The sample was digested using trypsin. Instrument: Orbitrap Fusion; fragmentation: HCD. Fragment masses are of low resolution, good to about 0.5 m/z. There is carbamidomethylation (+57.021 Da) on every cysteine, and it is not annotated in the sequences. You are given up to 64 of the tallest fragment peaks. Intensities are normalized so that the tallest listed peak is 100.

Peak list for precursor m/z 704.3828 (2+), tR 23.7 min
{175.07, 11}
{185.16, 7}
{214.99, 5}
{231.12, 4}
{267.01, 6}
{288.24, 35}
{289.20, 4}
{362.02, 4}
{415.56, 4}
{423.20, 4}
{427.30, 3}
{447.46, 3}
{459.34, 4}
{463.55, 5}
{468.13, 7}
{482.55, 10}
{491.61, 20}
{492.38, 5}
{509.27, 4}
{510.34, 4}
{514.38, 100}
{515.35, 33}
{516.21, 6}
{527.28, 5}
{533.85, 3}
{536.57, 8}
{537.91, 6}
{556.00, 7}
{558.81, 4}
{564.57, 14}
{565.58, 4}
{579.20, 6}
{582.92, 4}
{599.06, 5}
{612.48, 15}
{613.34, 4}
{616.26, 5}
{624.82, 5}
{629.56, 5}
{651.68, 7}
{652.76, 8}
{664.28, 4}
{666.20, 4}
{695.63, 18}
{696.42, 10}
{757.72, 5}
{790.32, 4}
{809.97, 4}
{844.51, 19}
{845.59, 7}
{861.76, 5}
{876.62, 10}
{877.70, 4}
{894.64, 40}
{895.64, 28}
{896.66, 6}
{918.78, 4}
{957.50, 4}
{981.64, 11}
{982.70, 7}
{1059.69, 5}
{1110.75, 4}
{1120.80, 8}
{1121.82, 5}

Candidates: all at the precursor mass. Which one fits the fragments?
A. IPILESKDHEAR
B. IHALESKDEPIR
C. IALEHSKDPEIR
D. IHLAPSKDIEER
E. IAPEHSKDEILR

Choice C (IALEHSKDPEIR).

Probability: 0.99
Marked peaks:
m/z 175.07: y1
m/z 288.24: y2
m/z 514.38: y4
m/z 629.56: y5
m/z 844.51: y7
m/z 981.64: y8
m/z 491.61: y8 2+
m/z 1110.75: y9
m/z 185.16: b2
m/z 427.30: b4
m/z 564.57: b5
m/z 894.64: b8
m/z 1120.80: b10
m/z 482.55: y8-H2O 2+
m/z 876.62: b8-H2O
m/z 536.57: a5
m/z 612.48: y10 2+ or y5-NH3
m/z 695.63: precursor-H2O 2+
m/z 515.35: y4 iso1
m/z 565.58: b5 iso1
m/z 845.59: y7 iso1
m/z 877.70: b8-H2O iso1
m/z 895.64: b8 iso1
m/z 982.70: y8 iso1
m/z 1121.82: b10 iso1